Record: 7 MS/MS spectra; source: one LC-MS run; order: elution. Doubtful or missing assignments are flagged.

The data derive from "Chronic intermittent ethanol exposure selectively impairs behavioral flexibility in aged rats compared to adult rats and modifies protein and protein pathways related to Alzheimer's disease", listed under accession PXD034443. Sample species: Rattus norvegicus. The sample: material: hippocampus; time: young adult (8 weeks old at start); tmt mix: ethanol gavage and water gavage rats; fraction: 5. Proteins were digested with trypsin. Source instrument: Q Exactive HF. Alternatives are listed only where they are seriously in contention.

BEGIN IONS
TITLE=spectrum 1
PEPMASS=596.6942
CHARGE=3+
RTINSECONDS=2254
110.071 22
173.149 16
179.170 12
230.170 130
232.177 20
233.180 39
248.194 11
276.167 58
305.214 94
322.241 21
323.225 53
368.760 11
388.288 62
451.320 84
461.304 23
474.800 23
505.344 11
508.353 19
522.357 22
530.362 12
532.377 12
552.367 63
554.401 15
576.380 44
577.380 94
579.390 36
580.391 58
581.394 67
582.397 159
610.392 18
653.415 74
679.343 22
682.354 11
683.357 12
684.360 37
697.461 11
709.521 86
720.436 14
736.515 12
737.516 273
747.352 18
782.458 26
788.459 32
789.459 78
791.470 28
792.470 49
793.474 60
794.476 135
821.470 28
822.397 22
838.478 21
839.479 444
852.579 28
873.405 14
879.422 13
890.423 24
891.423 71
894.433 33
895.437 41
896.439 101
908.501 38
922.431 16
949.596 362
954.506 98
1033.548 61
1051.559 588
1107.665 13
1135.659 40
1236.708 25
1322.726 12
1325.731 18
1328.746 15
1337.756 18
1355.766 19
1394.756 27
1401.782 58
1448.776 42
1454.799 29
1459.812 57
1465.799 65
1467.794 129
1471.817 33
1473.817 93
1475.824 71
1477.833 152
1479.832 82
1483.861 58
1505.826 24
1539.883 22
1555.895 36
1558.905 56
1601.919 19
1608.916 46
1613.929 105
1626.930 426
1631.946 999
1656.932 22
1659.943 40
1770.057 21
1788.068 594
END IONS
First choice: [TMTpro]-K[TMTpro]PN[Deamidated]GETTK[TMTpro]
Estimated probability: 99%
Modifications: a TMTpro tag on the N-terminus, a TMTpro tag on K1, deamidation on N3 and a TMTpro tag on K8; Mass error: -0.2 ppm; Intensity explained: 38%; Species: Rattus norvegicus; Measured neutral mass: 1787.061 Da; Order not fixed by the main ion series: none
Fragment ions:
1788.068	precursor
1051.559	y(7)
839.479	y(5)
949.596	b(3)
737.516	b(1)
954.506	y(6)
305.214	intact tag
709.521	a(1)
451.320	y(1)
653.415	y(3)
552.367	y(2)
1033.548	y(7)-H2O
1135.659	b(5)
821.470	y(5)-H2O
782.458	y(4)
1236.708	b(6)
1337.756	b(7)
1107.665	a(5)

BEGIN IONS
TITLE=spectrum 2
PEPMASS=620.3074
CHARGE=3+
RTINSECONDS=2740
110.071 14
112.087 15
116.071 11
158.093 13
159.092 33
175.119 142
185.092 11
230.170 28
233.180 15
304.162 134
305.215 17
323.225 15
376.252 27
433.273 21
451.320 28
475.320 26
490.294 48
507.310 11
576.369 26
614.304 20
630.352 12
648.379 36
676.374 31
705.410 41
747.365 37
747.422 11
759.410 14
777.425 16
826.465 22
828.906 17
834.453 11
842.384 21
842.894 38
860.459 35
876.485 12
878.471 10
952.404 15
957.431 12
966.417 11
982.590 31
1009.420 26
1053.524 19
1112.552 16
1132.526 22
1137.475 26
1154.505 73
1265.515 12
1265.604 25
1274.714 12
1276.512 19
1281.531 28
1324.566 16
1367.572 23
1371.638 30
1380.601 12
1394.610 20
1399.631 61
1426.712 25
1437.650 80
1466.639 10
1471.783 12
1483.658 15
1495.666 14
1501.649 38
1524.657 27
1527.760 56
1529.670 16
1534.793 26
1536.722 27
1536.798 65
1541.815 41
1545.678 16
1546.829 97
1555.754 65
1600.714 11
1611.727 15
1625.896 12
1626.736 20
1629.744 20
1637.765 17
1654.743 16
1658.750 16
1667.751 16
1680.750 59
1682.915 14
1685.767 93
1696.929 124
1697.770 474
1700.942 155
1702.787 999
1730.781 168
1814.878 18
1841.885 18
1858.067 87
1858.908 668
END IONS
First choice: [TMTpro]-AVTEQGAELSNEER with a sodium ion in place of a proton (+21.982 Da); the site is not settled
Estimated probability: 90%
Species: Rattus norvegicus; Measured neutral mass: 1857.900 Da
Fragment ions:
1858.908	precursor
175.119	y(1)
304.162	y(2)
1154.505	y(10)
1555.754	b(12)
1527.760	a(12)
705.410	b(4)
747.365	y(6)
376.252	b(1)
475.320	b(2)
576.369	b(3)
1009.420	y(9)-NH3
1137.475	y(10)-NH3
1426.712	b(11)
1367.572	y(12)-NH3
614.304	precursor-H2O+++
305.215	intact tag
1112.552	b(8)
1483.658	y(13)
952.404	y(8)-NH3
112.087	immonium R-NH3
158.093	y(1)-NH3
1466.639	y(13)-NH3

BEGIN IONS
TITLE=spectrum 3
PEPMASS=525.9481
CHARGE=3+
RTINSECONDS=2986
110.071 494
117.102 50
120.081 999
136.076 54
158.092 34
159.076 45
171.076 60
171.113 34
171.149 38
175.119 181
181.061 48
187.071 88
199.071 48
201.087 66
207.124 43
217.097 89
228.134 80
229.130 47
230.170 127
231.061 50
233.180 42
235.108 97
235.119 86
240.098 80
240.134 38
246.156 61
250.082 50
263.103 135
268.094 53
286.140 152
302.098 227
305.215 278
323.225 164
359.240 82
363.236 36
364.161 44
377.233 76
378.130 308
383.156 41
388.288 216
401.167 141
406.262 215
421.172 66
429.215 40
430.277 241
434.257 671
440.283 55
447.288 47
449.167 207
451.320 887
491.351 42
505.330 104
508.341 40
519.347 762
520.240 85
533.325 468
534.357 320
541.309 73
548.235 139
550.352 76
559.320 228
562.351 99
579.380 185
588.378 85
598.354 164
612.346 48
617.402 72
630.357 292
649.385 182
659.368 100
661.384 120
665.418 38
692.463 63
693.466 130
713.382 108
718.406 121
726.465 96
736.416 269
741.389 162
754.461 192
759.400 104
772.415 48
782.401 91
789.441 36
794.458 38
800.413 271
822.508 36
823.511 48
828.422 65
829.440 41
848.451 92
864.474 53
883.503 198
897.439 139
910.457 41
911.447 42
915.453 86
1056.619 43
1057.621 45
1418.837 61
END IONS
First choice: [TMTpro]-EVQSS[Dehydrated]EAEALAR
Estimated probability: 45%
Next best: [TMTpro]-EVQS[Dehydrated]SEAEALAR (confidence 35%); [TMTpro]-EVQSSE[Dehydrated]AEALAR (confidence 5%)
Positional isomers that this scan does not fully resolve.
Species: Rattus norvegicus; Measured neutral mass: 1574.822 Da
Fragment ions (best match):
434.257	b(1)
533.325	b(2)
630.357	y(6)
305.215	intact tag
800.413	b(5)-NH3
430.277	y(4)
559.320	y(5)
406.262	a(1)
175.119	y(1)
741.389	y(7)-H2O
401.167	EAEA internal
897.439	y(9)-H2O
661.384	b(3)
759.400	y(7)
505.330	a(2)
915.453	y(9)
359.240	y(3)
541.309	y(5)-H2O
828.422	y(8)
246.156	y(2)
612.346	y(6)-H2O
229.130	y(2)-NH3
158.092	y(1)-NH3

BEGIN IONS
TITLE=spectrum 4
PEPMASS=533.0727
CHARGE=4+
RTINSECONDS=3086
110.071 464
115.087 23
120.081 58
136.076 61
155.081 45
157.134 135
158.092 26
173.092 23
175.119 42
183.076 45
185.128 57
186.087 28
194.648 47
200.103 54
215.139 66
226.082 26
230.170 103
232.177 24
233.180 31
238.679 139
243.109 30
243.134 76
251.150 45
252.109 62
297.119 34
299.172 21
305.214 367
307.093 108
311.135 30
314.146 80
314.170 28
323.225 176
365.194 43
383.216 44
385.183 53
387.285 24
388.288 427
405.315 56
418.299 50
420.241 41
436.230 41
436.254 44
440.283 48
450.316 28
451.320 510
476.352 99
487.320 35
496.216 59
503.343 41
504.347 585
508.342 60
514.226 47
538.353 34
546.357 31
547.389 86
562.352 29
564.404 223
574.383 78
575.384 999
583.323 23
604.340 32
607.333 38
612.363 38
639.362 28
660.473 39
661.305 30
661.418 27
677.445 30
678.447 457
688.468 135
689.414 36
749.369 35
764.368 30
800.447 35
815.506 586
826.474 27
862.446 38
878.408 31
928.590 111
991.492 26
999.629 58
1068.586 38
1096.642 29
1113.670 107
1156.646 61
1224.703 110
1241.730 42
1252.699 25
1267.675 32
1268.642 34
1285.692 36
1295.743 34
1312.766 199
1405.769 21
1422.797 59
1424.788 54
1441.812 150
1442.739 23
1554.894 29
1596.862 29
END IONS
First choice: [TMTpro]-KAALEAQNALHNIK[TMTpro]
Estimated probability: 70%
Next best: K[TMTpro]AALEAQNALHNIK[TMTpro] (confidence 30%)
Positional isomers that this scan does not fully resolve.
Species: Rattus norvegicus; Measured neutral mass: 2128.262 Da
Fragment ions (best match):
575.384	b(3)
815.506	y(4)
504.347	b(2)
451.320	y(1)
110.071	immonium H
678.447	y(3)
305.214	intact tag
564.404	y(2)
1312.766	y(9)
1441.812	y(10)
157.134	AL-CO internal
688.468	b(4)
928.590	y(5)
1224.703	y(8)-NH3
1113.670	y(7)
476.352	a(2)
547.389	a(3)
314.146	AQN internal
243.134	LE internal
215.139	LE-CO internal
252.109	HN internal
999.629	y(6)
185.128	AL internal
405.315	a(1)
200.103	AQ internal
1424.788	y(10)-NH3
385.183	AQNA internal
251.150	LH internal
365.194	LHN internal
1241.730	y(8)
436.230	NALH internal
660.473	a(4)
487.320	b(2)-NH3
1295.743	y(9)-NH3
243.109	QN internal
1096.642	y(7)-NH3
1554.894	y(11)
186.087	NA internal
314.170	ALE internal
661.418	y(3)-NH3
158.092	NA-CO internal
299.172	NAL internal

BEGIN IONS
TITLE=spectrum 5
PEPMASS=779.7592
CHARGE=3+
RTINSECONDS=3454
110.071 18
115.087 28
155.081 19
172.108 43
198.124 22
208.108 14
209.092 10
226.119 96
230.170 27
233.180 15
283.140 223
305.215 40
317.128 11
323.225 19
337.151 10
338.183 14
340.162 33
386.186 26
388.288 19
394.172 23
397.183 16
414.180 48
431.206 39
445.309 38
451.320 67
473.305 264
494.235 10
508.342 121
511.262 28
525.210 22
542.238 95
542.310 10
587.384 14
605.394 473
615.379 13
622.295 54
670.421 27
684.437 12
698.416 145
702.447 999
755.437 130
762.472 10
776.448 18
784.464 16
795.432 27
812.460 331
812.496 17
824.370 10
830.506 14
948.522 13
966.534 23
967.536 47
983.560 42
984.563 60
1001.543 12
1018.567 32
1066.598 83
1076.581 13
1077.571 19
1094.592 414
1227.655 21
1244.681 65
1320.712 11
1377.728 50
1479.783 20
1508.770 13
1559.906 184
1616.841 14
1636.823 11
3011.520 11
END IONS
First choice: [TMTpro]-PAPQGGPGQPQGMQPPGK[TMTpro]
Estimated probability: 99%
Modifications: a TMTpro tag on the N-terminus and a TMTpro tag on K18; Mass error: +0.1 ppm; Intensity explained: 79%; Species: Rattus norvegicus; Measured neutral mass: 2336.256 Da; Order not fixed by the main ion series: P1-A2, P3-Q4, P7-G8, P10-Q11, G12-M13
Fragment ions:
702.447	y(4)
605.394	y(3)
1094.592	b(9)
812.460	b(6)
473.305	b(2)
283.140	PQG internal
698.416	b(4)
755.437	b(5)
508.342	y(2)
226.119	PQ internal
542.238	PQGMQ internal
1066.598	a(9)
451.320	y(1)
414.180	PQGM internal
305.215	intact tag
445.309	a(2)
340.162	PQGG internal
1018.567	y(7)
670.421	a(4)
795.432	b(6)-NH3
966.534	b(8)
198.124	PQ-CO internal
155.081	GP internal
1077.571	b(9)-NH3
784.464	a(6)
830.506	y(5)
587.384	y(3)-H2O
948.522	b(8)-H2O
1076.581	b(9)-H2O
684.437	y(4)-H2O
1001.543	y(7)-NH3
317.128	QGM internal
494.235	PQGGPG internal

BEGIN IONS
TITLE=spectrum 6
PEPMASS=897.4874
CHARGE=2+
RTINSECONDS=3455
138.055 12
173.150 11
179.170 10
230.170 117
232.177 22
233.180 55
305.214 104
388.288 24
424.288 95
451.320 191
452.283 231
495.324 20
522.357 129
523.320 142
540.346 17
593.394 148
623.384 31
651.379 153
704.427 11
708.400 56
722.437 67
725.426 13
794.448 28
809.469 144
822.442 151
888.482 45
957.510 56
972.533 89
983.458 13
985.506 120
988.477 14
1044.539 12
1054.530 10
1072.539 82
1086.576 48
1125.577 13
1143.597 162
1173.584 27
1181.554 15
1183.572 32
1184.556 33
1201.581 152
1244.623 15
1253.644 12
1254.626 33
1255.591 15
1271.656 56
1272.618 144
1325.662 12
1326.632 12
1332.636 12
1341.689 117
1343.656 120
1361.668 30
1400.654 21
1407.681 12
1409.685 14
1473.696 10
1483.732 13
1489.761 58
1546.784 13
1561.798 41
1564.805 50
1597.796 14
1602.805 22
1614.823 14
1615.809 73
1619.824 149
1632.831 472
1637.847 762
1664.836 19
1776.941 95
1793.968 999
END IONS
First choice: [TMTpro]-FAQGNYSEAAK[TMTpro]
Estimated probability: 99%
Modifications: a TMTpro tag on the N-terminus and a TMTpro tag on K11; Mass error: -0.1 ppm; Intensity explained: 62%; Species: Rattus norvegicus; Measured neutral mass: 1792.960 Da; Order not fixed by the main ion series: none
Fragment ions:
1793.968	precursor
452.283	b(1)
451.320	y(1)
1143.597	y(8)
651.379	b(3)
1201.581	b(8)
822.442	b(5)
593.394	y(3)
1272.618	b(9)
809.469	y(5)
523.320	b(2)
522.357	y(2)
985.506	b(6)
1343.656	b(10)
305.214	intact tag
424.288	a(1)
972.533	y(6)
1072.539	b(7)
722.437	y(4)
708.400	b(4)
957.510	a(6)
1271.656	y(9)
1086.576	y(7)
888.482	precursor-H2O++
1184.556	b(8)-NH3
1183.572	b(8)-H2O
623.384	a(3)
794.448	a(5)
1173.584	a(8)
495.324	a(2)
1255.591	b(9)-NH3
1244.623	a(9)
1125.577	y(8)-H2O
1326.632	b(10)-NH3
1044.539	a(7)
1253.644	y(9)-H2O
704.427	y(4)-H2O
1054.530	b(7)-H2O

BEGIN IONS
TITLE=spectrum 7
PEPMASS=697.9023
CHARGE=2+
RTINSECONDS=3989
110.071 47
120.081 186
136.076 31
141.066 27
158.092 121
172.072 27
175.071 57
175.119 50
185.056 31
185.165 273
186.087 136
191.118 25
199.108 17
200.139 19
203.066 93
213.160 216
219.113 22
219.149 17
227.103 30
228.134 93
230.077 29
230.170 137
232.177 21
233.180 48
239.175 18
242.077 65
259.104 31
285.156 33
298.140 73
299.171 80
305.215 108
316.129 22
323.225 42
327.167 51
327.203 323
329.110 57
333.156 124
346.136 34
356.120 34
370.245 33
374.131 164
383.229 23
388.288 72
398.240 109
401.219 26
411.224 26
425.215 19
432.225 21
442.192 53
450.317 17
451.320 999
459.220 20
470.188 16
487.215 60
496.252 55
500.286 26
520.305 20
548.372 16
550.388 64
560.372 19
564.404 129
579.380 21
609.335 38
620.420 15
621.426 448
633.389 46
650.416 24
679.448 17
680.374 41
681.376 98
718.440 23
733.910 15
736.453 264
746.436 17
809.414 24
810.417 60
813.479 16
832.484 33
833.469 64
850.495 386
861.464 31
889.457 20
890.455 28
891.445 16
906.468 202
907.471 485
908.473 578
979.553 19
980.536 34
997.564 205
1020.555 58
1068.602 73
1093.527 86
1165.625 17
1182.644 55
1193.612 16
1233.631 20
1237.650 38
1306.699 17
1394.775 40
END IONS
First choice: VINAFNDGLK[TMTpro]
Estimated probability: 99%
Modifications: a TMTpro tag on K10; Mass error: +0.7 ppm; Intensity explained: 55%; Measured neutral mass: 1393.790 Da; Order not fixed by the main ion series: V1-I2
Fragment ions:
451.320	y(1)
621.426	y(3)
850.495	y(5)
327.203	b(3)
185.165	a(2)
736.453	y(4)
213.160	b(2)
997.564	y(6)
120.081	immonium F
186.087	NA internal
564.404	y(2)
333.156	NAF internal
158.092	NA-CO internal
398.240	b(4)
305.215	intact tag
228.134	IN internal
299.171	INA internal
1068.602	y(7)
833.469	y(5)-NH3
1182.644	y(8)
980.536	y(6)-NH3
370.245	a(4)
832.484	y(5)-H2O
230.077	ND internal
191.118	AF-CO internal
718.440	y(4)-H2O
219.113	AF internal
979.553	y(6)-H2O
200.139	IN-CO internal
1165.625	y(8)-NH3